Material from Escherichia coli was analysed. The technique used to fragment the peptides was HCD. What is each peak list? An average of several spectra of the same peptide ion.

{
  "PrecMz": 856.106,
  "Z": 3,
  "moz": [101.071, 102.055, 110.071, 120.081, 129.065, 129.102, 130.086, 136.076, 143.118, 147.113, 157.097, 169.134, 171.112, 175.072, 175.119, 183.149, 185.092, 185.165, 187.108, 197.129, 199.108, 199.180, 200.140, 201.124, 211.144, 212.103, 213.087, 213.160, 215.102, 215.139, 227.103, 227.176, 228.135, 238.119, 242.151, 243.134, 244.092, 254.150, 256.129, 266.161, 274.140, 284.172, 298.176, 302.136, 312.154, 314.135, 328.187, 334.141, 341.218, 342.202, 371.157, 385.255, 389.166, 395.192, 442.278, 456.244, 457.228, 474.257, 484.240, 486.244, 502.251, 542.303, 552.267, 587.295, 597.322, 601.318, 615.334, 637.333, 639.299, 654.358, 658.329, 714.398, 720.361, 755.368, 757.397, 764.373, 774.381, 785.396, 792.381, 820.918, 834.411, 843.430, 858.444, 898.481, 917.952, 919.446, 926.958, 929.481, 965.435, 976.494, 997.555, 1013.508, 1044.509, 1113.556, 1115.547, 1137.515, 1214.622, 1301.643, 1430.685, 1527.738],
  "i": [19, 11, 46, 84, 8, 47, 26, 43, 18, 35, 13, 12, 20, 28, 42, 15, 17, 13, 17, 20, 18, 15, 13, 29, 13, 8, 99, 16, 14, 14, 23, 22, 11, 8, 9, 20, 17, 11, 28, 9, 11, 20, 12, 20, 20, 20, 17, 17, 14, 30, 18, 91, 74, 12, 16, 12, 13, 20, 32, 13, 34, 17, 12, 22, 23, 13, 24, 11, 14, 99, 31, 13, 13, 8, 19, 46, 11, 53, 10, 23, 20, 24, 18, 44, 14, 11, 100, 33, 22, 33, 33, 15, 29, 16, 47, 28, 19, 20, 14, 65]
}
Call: SSVDILVPDLPESVADATVATW[Oxidation]HK
Confidence: confident, 99%
Modified residues: oxidation on W22
Chemical formula: C114H180N28O39
Matched intensity: 48%
Bond coverage: 21 of 23
From protein: Dihydrolipoyllysine-residue succinyltransferase component of 2-oxoglutarate dehydrogenase complex (sucB, P0AFG6)
Protein positions: 2-25
Taxon: Escherichia coli
Order taken from the database: P8-D9
Peak annotations: {"y1 +K": 147.113, "y2 +H": 284.172, "y3 +W[Oxidation]": 486.244, "y4 +T": 587.295, "y5 +A": 658.329, "y6 +V": 757.397, "y7 +T": 858.444, "y8 +A": 929.481, "y9 +D": 1044.509, "y10 +A": 1115.547, "y11 +V": 1214.622, "y12 +S": 1301.643, "y13 +E": 1430.685, "y14 +P": 1527.738, "y14²⁺": 764.373, "y15²⁺ +L": 820.918, "y17²⁺ +PD": 926.958, "y18²⁺ +V": 976.494, "b2 +SS": 175.072, "b3 +V": 274.140, "b4 +D": 389.166, "b5 +I": 502.251, "b6 +L": 615.334, "b7 +V": 714.398, "y1-H2O": 129.102, "y1-NH3": 130.086, "y2-H2O": 266.161, "y8-H2O²⁺": 456.244, "y14-H2O²⁺": 755.368, "y17-H2O²⁺": 917.952, "b3-H2O": 256.129, "b4-H2O": 371.157, "b5-H2O": 484.240, "b6-H2O": 597.322, "a5": 474.257, "internal-SVD": 302.136, "internal-VPD": 312.154, "internal-PES": 314.135, "internal-VDI": 328.187, "internal-DIL": 342.202, "internal-PDLPE": 552.267, "internal-PDLPES": 639.299, "immonium E": 102.055, "immonium H": 110.071}